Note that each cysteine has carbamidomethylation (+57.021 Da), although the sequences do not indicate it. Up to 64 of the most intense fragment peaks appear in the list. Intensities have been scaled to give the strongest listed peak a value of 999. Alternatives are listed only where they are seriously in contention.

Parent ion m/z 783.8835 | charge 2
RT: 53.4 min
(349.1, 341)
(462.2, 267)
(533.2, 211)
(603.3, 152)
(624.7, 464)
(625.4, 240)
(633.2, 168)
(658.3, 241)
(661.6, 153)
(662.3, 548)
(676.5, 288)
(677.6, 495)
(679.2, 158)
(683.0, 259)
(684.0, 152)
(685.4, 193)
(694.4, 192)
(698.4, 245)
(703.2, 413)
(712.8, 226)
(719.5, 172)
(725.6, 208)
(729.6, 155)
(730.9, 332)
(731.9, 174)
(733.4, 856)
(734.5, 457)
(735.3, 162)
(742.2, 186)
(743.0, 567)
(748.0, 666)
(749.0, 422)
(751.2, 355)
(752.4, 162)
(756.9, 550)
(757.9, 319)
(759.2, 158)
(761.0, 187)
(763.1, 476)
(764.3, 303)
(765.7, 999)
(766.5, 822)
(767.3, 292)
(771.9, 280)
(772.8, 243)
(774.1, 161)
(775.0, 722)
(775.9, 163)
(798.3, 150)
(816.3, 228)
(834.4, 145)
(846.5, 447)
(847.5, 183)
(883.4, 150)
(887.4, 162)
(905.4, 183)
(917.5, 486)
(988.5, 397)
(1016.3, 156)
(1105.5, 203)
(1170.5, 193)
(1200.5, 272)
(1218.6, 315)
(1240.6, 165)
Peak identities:
y3	349.1
y4	462.2
y5	533.2
y6	662.3
y7	733.4
y8	846.5
y9	917.5
y10	988.5
y15²⁺	719.5
b9	834.4
b10	905.4
b12	1105.5
b13	1218.6
b9-H2O	816.3
b10-H2O	887.4
b13-H2O	1200.5
precursor-H2O²⁺	775.0
y7 M+1	734.5
y8 M+1	847.5
Suggested sequence: ESSSSTAALAEALSSR
Posterior probability: 0.99
Modified residues: none | Chemical formula: C62H107N19O28 | Theoretical neutral mass: 1565.7533 Da | Error: -0.5 ppm | Explained intensity: 33% | Backbone bonds with an ion: 9 of 15 | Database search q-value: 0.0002 | Neutral mass: 1565.752 Da | Residues the ladder does not order: S2-T6, S14-R16

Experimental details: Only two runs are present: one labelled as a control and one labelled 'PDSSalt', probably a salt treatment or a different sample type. Peptides were produced with trypsin as the protease. Dissociation method: CID. Low-resolution MS/MS; allow 0.5 m/z on fragment masses.